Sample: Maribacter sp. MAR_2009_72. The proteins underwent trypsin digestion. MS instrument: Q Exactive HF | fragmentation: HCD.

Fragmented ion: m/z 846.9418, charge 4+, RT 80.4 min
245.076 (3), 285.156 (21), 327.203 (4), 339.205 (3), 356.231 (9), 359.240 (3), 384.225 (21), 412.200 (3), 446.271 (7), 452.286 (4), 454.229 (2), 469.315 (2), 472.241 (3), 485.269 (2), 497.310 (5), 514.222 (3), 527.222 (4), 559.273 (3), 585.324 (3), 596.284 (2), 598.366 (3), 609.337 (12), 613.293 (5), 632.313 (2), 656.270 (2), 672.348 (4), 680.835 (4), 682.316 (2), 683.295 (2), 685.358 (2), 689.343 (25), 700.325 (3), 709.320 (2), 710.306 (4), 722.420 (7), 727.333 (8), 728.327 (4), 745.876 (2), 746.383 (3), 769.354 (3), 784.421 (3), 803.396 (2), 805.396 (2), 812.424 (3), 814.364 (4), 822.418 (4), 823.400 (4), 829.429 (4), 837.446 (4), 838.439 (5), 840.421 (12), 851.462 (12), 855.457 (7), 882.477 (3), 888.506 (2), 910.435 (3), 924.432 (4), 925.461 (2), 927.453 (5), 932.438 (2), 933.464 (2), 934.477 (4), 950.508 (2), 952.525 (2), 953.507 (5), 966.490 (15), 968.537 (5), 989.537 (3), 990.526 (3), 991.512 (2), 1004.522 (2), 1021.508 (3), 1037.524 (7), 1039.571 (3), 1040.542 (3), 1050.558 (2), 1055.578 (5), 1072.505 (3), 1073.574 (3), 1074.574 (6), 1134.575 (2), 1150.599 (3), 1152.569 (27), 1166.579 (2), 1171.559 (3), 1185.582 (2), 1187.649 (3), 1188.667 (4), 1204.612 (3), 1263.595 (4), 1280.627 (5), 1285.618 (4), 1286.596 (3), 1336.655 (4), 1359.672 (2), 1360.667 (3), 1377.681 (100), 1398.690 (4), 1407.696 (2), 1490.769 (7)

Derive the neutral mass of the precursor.
Neutral mass: 3383.738 Da; formula: (m/z − 1.00728) × 4.

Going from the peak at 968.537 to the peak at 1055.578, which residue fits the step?
Taking the difference yields 87.041, in agreement with serine (S), residue mass 87.032.

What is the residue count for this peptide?
It contains 32 residues.

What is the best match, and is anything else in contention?
GINVITEGALSPSGTGNVNIIPQWDELYSAIR (0.99)

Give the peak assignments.
245.076 is DE internal, 285.156 is b(3), 327.203 is INV internal, 339.205 is IPQ internal, 356.231 is a(4), 359.240 is y(3), 384.225 is b(4), 412.200 is PQW internal, 446.271 is y(4), 452.286 is IIPQ internal, 469.315 is a(5), 497.310 is b(5), 514.222 is PSGTGN internal, 527.222 is PQWD internal, 609.337 is y(5), 656.270 is PQWDE internal, 680.835 is y(11)-NH3++, 689.343 is y(11)++, 722.420 is y(6), 769.354 is PQWDEL internal, 784.421 is b(8), 837.446 is b(9)-H2O, 838.439 is b(9)-NH3, 851.462 is y(7), 855.457 is b(9), 966.490 is y(8), 968.537 is b(10), 1055.578 is b(11), 1152.569 is y(9), 1263.595 is y(10)-NH3, 1280.627 is y(10), 1359.672 is y(11)-H2O, 1360.667 is y(11)-H2O isotope, 1377.681 is y(11), 1490.769 is y(12)